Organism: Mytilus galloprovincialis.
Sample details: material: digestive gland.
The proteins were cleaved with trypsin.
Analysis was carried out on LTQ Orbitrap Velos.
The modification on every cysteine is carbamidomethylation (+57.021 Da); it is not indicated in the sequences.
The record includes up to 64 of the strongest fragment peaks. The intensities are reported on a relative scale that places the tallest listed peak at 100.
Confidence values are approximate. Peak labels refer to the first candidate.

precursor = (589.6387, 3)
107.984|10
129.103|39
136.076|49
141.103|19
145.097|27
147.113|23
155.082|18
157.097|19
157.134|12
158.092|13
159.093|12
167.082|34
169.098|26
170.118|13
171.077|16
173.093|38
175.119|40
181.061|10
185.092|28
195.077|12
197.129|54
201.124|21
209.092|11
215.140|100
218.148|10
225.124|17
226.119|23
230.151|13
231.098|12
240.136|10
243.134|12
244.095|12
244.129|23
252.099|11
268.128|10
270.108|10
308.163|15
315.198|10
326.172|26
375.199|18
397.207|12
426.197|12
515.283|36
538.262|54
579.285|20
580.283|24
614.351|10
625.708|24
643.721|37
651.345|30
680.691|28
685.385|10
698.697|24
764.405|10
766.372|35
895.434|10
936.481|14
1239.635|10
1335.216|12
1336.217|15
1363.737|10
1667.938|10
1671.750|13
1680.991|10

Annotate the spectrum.
175.119 → y1 +R
375.199 → y3 +AE
538.262 → y4 +Y
651.345 → y5 +I
766.372 → y6 +D
173.093 → b2 +AT
515.283 → b5 +DKV
614.351 → b6 +V
685.385 → b7 +A
158.092 → y1-NH3
155.082 → b2-H2O
270.108 → b3-H2O
145.097 → a2
136.076 → imm. Y

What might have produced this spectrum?
ATDKVVASTQDIYAER (high, 99%)

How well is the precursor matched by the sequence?
A theoretical m/z of 589.6355 puts the error at +5.4 ppm.

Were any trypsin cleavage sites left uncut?
Yes; the enzyme missed 1, after K4.

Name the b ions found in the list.
b2, b5, b6 and b7.